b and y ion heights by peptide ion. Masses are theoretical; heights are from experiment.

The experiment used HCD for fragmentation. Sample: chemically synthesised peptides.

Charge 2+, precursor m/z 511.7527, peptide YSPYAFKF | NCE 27
MZ:166.086 intensity:7 label:y1; MZ:251.103 intensity:20 label:b2; MZ:294.181 intensity:5 label:y2; MZ:386.705 intensity:100 label:y6++; MZ:430.221 intensity:5 label:y7++; MZ:441.250 intensity:4 label:y3; MZ:512.287 intensity:15 label:y4; MZ:675.350 intensity:8 label:y5; MZ:772.403 intensity:37 label:y6; MZ:859.435 intensity:6 label:y7

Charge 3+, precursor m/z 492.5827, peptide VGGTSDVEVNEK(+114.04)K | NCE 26
MZ:147.113 intensity:9 label:y1; MZ:157.097 intensity:13 label:b2; MZ:214.119 intensity:6 label:b3; MZ:315.166 intensity:3 label:b4; MZ:316.672 intensity:7 label:y4++; MZ:366.206 intensity:16 label:y5++; MZ:389.251 intensity:17 label:y2; MZ:430.727 intensity:5 label:y6++; MZ:480.261 intensity:7 label:y7++; MZ:517.225 intensity:44 label:b6
MZ:518.293 intensity:22 label:y3; MZ:537.775 intensity:2 label:y8++; MZ:581.291 intensity:9 label:y9++; MZ:616.294 intensity:23 label:b7; MZ:631.815 intensity:14 label:y10++; MZ:632.336 intensity:100 label:y4; MZ:660.326 intensity:25 label:y11++; MZ:688.836 intensity:68 label:y12++; MZ:731.405 intensity:49 label:y5; MZ:745.336 intensity:43 label:b8
MZ:844.405 intensity:6 label:b9; MZ:860.447 intensity:36 label:y6; MZ:958.448 intensity:1 label:b10; MZ:959.516 intensity:7 label:y7; MZ:1074.543 intensity:4 label:y8; MZ:1161.575 intensity:3 label:y9

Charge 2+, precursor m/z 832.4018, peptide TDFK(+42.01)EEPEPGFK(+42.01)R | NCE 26
MZ:175.119 intensity:4 label:y1; MZ:217.082 intensity:4 label:b2; MZ:345.224 intensity:5 label:y2; MZ:364.150 intensity:3 label:b3; MZ:492.293 intensity:1 label:y3; MZ:534.256 intensity:17 label:b4; MZ:549.314 intensity:2 label:y4; MZ:646.367 intensity:45 label:y5; MZ:650.830 intensity:6 label:y10++; MZ:663.298 intensity:16 label:b5
MZ:724.364 intensity:8 label:y11++; MZ:792.341 intensity:18 label:b6; MZ:872.462 intensity:100 label:y7; MZ:889.394 intensity:1 label:b7; MZ:1001.505 intensity:33 label:y8; MZ:1018.436 intensity:6 label:b8; MZ:1130.548 intensity:36 label:y9; MZ:1300.653 intensity:6 label:y10; MZ:1489.685 intensity:1 label:b12

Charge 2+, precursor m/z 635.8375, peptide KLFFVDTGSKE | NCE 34
MZ:148.060 intensity:22 label:y1; MZ:242.186 intensity:44 label:b2; MZ:276.155 intensity:61 label:y2; MZ:363.187 intensity:22 label:y3; MZ:389.255 intensity:39 label:b3; MZ:420.209 intensity:33 label:y4; MZ:521.257 intensity:100 label:y5; MZ:536.323 intensity:17 label:b4; MZ:635.392 intensity:22 label:b5; MZ:636.284 intensity:44 label:y6
MZ:735.352 intensity:56 label:y7; MZ:750.419 intensity:22 label:b6; MZ:882.420 intensity:61 label:y8; MZ:908.488 intensity:11 label:b8; MZ:995.520 intensity:22 label:b9; MZ:1029.489 intensity:100 label:y9; MZ:1142.573 intensity:33 label:y10

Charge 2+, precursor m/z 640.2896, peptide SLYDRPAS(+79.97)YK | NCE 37
MZ:147.113 intensity:100 label:y1; MZ:201.123 intensity:100 label:b2; MZ:310.176 intensity:26 label:y2; MZ:635.315 intensity:46 label:b5

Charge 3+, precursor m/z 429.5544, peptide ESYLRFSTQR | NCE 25
MZ:175.119 intensity:6 label:y1; MZ:202.616 intensity:2 label:y3++; MZ:217.082 intensity:2 label:b2; MZ:303.178 intensity:16 label:y2; MZ:397.717 intensity:100 label:y6++; MZ:404.225 intensity:24 label:y3; MZ:454.259 intensity:86 label:y7++; MZ:491.257 intensity:18 label:y4; MZ:535.791 intensity:63 label:y8++; MZ:579.307 intensity:22 label:y9++
MZ:638.326 intensity:12 label:y5

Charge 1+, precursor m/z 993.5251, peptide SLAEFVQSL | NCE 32
MZ:132.102 intensity:14 label:y1; MZ:201.123 intensity:63 label:b2; MZ:272.160 intensity:74 label:b3; MZ:347.193 intensity:21 label:y3; MZ:401.203 intensity:100 label:b4; MZ:446.261 intensity:5 label:y4; MZ:548.271 intensity:59 label:b5; MZ:593.329 intensity:2 label:y5; MZ:647.340 intensity:20 label:b6; MZ:775.398 intensity:4 label:b7
MZ:862.430 intensity:3 label:b8

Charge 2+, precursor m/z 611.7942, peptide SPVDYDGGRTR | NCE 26
MZ:175.119 intensity:9 label:y1; MZ:185.092 intensity:8 label:b2; MZ:273.659 intensity:13 label:y5++; MZ:276.167 intensity:3 label:y2; MZ:284.160 intensity:8 label:b3; MZ:399.187 intensity:22 label:b4; MZ:412.704 intensity:100 label:y7++; MZ:470.218 intensity:9 label:y8++; MZ:519.752 intensity:12 label:y9++; MZ:524.738 intensity:1 label:b10++
MZ:546.311 intensity:51 label:y5; MZ:562.251 intensity:5 label:b5; MZ:568.278 intensity:15 label:y10++; MZ:661.338 intensity:5 label:y6; MZ:677.278 intensity:32 label:b6; MZ:824.401 intensity:9 label:y7; MZ:939.428 intensity:5 label:y8; MZ:947.422 intensity:2 label:b9; MZ:1048.469 intensity:3 label:b10

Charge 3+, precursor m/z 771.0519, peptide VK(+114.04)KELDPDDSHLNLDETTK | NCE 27
MZ:147.113 intensity:10 label:y1; MZ:248.160 intensity:12 label:y2; MZ:342.214 intensity:18 label:b2; MZ:349.208 intensity:6 label:y3; MZ:478.251 intensity:10 label:y4; MZ:535.777 intensity:9 label:y9++; MZ:579.293 intensity:22 label:y10++; MZ:593.278 intensity:6 label:y5; MZ:599.351 intensity:6 label:b4; MZ:636.807 intensity:13 label:y11++
MZ:689.833 intensity:13 label:b11++; MZ:706.362 intensity:7 label:y6; MZ:712.435 intensity:5 label:b5; MZ:742.847 intensity:100 label:y13++; MZ:746.376 intensity:7 label:b12++; MZ:800.360 intensity:12 label:y14++; MZ:820.405 intensity:24 label:y7; MZ:827.462 intensity:48 label:b6; MZ:917.453 intensity:6 label:b15++; MZ:921.424 intensity:22 label:y16++
MZ:933.489 intensity:27 label:y8; MZ:981.974 intensity:8 label:b16++; MZ:985.471 intensity:62 label:y17++; MZ:1032.498 intensity:8 label:b17++; MZ:1106.540 intensity:5 label:y18++; MZ:1154.569 intensity:11 label:b9; MZ:1241.601 intensity:6 label:b10; MZ:1484.686 intensity:6 label:y13

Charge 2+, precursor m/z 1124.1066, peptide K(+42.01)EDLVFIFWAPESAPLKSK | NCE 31
MZ:234.145 intensity:7 label:y2; MZ:300.155 intensity:27 label:b2; MZ:362.240 intensity:8 label:y3; MZ:415.182 intensity:81 label:b3; MZ:528.266 intensity:48 label:b4; MZ:572.377 intensity:65 label:y5; MZ:627.335 intensity:24 label:b5; MZ:643.414 intensity:12 label:y6; MZ:730.446 intensity:16 label:y7; MZ:774.403 intensity:23 label:b6
MZ:859.488 intensity:7 label:y8; MZ:887.487 intensity:9 label:b7; MZ:956.541 intensity:100 label:y9; MZ:1027.578 intensity:60 label:y10; MZ:1034.556 intensity:3 label:b8; MZ:1213.658 intensity:45 label:y11; MZ:1291.672 intensity:5 label:b10; MZ:1360.726 intensity:64 label:y12; MZ:1473.810 intensity:22 label:y13; MZ:1620.878 intensity:32 label:y14
MZ:1719.947 intensity:7 label:y15

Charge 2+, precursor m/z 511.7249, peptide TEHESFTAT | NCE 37
MZ:120.066 intensity:100 label:y1; MZ:191.103 intensity:21 label:y2; MZ:231.098 intensity:3 label:b2; MZ:292.619 intensity:2 label:b5++; MZ:368.156 intensity:42 label:b3; MZ:416.677 intensity:1 label:b7++; MZ:497.199 intensity:34 label:b4; MZ:584.231 intensity:41 label:b5; MZ:731.299 intensity:12 label:b6; MZ:832.347 intensity:6 label:b7
MZ:903.384 intensity:1 label:b8